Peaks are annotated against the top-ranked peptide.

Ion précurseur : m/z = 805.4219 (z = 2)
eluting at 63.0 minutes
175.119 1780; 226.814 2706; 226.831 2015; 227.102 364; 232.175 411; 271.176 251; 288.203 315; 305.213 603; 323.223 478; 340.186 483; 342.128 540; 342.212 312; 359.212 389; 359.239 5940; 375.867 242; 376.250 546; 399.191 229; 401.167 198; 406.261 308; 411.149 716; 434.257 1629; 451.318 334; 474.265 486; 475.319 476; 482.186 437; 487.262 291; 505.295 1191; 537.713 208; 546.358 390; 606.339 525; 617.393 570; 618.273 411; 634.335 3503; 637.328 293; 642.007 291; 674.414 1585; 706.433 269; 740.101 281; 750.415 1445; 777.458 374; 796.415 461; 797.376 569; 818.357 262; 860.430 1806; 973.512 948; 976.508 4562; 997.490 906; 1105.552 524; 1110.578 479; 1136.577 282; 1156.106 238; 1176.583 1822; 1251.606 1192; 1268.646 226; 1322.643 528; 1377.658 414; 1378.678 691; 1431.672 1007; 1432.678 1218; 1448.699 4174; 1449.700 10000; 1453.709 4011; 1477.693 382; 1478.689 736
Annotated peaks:
y1	175.119
EP internal	227.102
y2-NH3	271.176
y2	288.203
tag ion	305.213
PEI internal	340.186
y3-NH3	342.212
y3	359.239
a1	406.261
b1	434.257
y4	474.265
b2	505.295
a3	606.339
PEIYN[+0.9840] internal	618.273
b3	634.335
y5	637.328
y6	750.415
prec-H2O++	796.415
b5	860.430
b6	973.512
y8	976.508
y9	1105.552
b7	1136.577
y10	1176.583
b8	1251.606
b9	1322.643
Leading candidate: [+304.2071]-EAEPEIYN[+0.9840]AIR
Probability correct: 99%
Runners-up: none found
Modifications: a TMTpro tag on the N-terminus and deamidation on N8; Calculated monoisotopic mass: 1608.8320 Da; Precursor mass error: -1.7 ppm; Share of listed intensity explained: 45%; Backbone bonds with an ion: 9 of 10

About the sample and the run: The proteins were cleaved with trypsin. Spectra from Orbitrap Fusion Lumos.